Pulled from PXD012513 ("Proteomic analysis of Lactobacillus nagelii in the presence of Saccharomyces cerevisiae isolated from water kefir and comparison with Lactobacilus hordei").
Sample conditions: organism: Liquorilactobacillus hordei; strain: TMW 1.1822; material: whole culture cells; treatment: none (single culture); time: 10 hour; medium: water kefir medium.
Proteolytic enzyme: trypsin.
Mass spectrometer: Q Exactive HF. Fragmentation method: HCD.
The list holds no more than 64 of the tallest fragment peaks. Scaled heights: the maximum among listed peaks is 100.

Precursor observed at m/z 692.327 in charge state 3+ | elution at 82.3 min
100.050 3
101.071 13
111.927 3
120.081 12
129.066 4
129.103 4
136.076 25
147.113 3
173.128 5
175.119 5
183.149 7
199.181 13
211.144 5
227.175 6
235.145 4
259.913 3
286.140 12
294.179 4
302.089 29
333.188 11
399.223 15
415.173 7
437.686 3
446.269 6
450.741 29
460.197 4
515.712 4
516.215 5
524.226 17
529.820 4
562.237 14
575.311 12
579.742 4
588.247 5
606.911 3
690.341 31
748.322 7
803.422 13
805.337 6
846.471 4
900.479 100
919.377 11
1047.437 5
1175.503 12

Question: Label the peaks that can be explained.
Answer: 175.119 [y1], 333.188 [y3], 446.269 [y4], 575.311 [y5], 690.341 [y6], 803.422 [y7], 900.479 [y8], 450.741 [y8 2+], 415.173 [b3], 562.237 [b4], 748.322 [b5], 805.337 [b6], 919.377 [b7], 460.197 [b7 2+], 1047.437 [b8], 524.226 [b8 2+], 1175.503 [b9], 588.247 [b9 2+], 515.712 [b8-NH3 2+], 579.742 [b9-NH3 2+], 183.149 [internal PL-CO], 211.144 [internal PL], 101.071 [imm Q], 120.081 [imm F], 136.076 [imm Y], 516.215 [b8-NH3 2+ iso1]

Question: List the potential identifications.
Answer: NYHFWGNQQPLDEISAR
Certainty: confident, 99%

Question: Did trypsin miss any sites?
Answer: Zero.